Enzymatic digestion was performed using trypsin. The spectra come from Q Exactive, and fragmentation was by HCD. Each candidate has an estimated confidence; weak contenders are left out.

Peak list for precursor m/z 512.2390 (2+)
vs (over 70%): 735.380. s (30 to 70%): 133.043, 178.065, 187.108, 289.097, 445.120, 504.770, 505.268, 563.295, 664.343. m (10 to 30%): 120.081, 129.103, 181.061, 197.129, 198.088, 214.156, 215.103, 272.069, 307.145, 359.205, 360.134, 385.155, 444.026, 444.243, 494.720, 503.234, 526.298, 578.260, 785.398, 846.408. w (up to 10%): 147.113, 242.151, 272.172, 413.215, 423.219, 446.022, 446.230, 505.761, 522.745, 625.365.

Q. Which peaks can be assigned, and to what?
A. 120.081 = imm. F | 133.043 = a1 | 272.069 = b2-NH3 | 272.172 = y2 | 289.097 = b2 | 359.205 = y3 | 360.134 = b3 | 423.219 = y8-H2O++ | 503.234 = precursor-H2O++ | 563.295 = y5 | 664.343 = y6 | 735.380 = y7 | 846.408 = y8-NH3

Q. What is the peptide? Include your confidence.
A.
1) C(cam)QATGFSPR: confident, 99%

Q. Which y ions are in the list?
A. y2, y3, y5, y6 and y7.

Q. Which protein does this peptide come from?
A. Immunoglobulin heavy constant mu (IGHM, P01871), residues 134 to 142 (shared; other genes: 1).

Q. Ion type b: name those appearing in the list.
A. b2 and b3.